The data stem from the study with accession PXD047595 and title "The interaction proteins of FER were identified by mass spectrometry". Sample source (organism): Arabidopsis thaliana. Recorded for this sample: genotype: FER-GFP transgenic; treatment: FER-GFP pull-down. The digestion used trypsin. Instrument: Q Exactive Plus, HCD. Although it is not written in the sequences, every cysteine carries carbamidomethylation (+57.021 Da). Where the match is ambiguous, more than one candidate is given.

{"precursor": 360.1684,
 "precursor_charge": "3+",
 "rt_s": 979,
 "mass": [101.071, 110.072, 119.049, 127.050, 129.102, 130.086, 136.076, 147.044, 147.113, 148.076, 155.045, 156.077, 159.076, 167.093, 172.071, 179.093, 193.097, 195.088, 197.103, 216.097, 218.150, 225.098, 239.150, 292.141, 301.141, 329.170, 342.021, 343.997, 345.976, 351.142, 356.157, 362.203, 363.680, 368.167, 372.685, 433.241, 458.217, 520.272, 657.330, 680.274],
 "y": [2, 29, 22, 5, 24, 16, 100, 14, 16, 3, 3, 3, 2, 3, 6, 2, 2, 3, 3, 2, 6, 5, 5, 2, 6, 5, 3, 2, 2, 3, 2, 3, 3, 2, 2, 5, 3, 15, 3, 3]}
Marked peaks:
110.07  Imm-H
129.10  y1-H2O+
130.09  y1-NH3+
136.08  Imm-Y
147.11  y1+
159.08  internal SA
172.07  internal GN
193.10  a2+
197.10  internal SH-CO
216.10  internal SAG
218.15  y2+
225.10  internal SH
329.17  y7++
362.20  y4+
363.68  y8-H2O++
372.69  y8++
433.24  y5+
458.22  y10++
520.27  y6+
657.33  y7+
Sequence: YGNSHSAGSAK 99%
Mods: none | Monoisotopic mass: 1077.4839 Da | Order taken from the database: G2-N3, G8-S9